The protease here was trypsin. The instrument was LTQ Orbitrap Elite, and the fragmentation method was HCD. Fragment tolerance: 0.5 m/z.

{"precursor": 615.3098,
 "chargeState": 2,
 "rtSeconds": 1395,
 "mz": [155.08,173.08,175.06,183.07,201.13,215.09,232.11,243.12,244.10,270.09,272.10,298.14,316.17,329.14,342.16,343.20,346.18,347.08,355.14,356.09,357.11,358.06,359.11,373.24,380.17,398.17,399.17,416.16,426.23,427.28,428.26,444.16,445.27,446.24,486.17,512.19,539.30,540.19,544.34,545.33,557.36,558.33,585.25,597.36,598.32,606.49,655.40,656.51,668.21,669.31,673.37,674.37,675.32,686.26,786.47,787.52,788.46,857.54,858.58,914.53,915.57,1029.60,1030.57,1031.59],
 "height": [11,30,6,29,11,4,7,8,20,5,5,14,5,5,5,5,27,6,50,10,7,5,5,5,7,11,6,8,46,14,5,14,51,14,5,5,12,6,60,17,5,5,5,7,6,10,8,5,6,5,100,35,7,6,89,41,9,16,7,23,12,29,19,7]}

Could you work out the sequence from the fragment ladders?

The precursor ion at m/z 615.3098 carries charge 2+, so its neutral mass is 1228.605 Da.

Starting from water plus a proton (19.018), the y series reads from the C-terminus:
y1 175.06: +156.04 = R
y2 232.11: +57.05 = G
y3 346.18: +114.07 = N
y4 445.27: +99.09 = V
y5 544.34: +99.07 = V
y6 673.37: +129.03 = E
y7 786.47: +113.10 = L/I
y8 857.54: +71.07 = A
y9 914.53: +56.99 = G
y10 1029.60: +115.07 = D
MH+ minus the last y ion: 200.01 = possibly A + E, or C + P, or L/I + S, or T + V (order not shown)

The b ladder begins at 1.007 (a proton) and is read from the N-terminus:
b2 201.13: +200.12 = possibly A + E, or C + P, or L/I + S, or T + V (order not shown)
b3 316.17: +115.04 = D
b4 373.24: +57.07 = G
b5 444.16: +70.92 = A
b6 557.36: +113.20 = L/I
b7 686.26: +128.90 = E

Reading, N- to C-terminus: (200.12 Da)DGALEVVNGR (unresolved stretches are given as masses). L = Leu or Ile.

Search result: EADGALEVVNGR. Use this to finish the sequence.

EA accounts for the 200.12 gap (calc. 200.080).
Whole peptide: calculated 1228.605 Da, measured 1228.605.

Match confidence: very strong
Ion assignments:
673.37  y6
786.47  y7
544.34  y5
445.27  y4
355.14  b4-H2O
426.23  b5-H2O
787.52  y7 isotope
674.37  y6 isotope
173.08  a2
1029.60  y10
183.07  b2-H2O
346.18  y3
914.53  y9
1030.57  y10 isotope
545.33  y5 isotope
857.54  y8
446.24  y4 isotope
444.16  b5
298.14  b3-H2O
915.57  y9 isotope
539.30  b6-H2O
201.13  b2
356.09  b4-H2O isotope
606.49  precursor-H2O²⁺
655.40  y6-H2O
416.16  a5
858.58  y8 isotope
232.11  y2
668.21  b7-H2O
175.06  y1
686.26  b7
557.36  b6
329.14  y3-NH3
373.24  b4
316.17  b3
215.09  y2-NH3